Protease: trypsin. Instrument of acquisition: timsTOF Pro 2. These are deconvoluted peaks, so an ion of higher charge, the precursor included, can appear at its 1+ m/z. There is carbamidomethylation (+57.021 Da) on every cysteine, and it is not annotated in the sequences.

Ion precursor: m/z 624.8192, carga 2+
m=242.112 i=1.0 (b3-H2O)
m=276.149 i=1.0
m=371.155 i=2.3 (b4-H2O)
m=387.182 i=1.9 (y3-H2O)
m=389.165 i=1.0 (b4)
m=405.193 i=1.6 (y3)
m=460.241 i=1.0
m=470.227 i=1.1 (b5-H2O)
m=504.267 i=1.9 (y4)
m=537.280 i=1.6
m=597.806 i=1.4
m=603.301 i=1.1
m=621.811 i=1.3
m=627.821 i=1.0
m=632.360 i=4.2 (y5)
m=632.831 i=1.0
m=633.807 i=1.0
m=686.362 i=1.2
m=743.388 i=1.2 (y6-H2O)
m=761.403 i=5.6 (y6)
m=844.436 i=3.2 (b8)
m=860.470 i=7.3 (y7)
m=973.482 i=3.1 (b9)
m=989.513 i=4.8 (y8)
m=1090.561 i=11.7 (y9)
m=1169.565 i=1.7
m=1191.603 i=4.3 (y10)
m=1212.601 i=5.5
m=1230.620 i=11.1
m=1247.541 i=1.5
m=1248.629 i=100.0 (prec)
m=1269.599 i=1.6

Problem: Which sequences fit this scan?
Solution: GTTEVEKVEEK
Confidence: 99%
Alternative assignments: nothing close

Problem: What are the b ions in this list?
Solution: b4, b8 and b9.